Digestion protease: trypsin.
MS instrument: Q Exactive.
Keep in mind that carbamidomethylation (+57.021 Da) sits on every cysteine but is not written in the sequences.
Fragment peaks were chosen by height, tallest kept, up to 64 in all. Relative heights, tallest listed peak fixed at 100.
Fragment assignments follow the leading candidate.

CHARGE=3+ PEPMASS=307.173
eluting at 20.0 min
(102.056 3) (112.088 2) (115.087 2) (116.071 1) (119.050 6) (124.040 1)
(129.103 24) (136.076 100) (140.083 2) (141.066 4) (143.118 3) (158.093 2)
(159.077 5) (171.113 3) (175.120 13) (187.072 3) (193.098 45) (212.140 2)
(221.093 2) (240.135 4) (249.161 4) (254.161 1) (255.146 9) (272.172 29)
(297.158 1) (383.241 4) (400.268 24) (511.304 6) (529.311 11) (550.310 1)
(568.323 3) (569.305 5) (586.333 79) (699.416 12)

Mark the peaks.
y1 +R = 175.120; y2 +P = 272.172; y3 +K = 400.268; y4 +E = 529.311; y5 +G = 586.333; y6 +L = 699.416; b2 +GY = 221.093; y1-NH3 = 158.093; y2-H2O = 254.161; y2-NH3 = 255.146; y3-NH3 = 383.241; y4-H2O = 511.304; y5-H2O = 568.323; y5-NH3 = 569.305; a2 = 193.098; internal LG-CO = 143.118; internal GE-CO = 159.077; internal LG = 171.113; internal GE = 187.072; Imm-E = 102.056; Imm-R-NH3 = 112.088; Imm-Y = 136.076

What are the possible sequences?
- GYLGEKPR (firm)

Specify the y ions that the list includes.
y1, y2, y3, y4, y5 and y6.

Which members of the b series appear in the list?
b2.

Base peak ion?
m/z 136.076 is identified as Imm-Y, representing the immonium ion of tyrosine.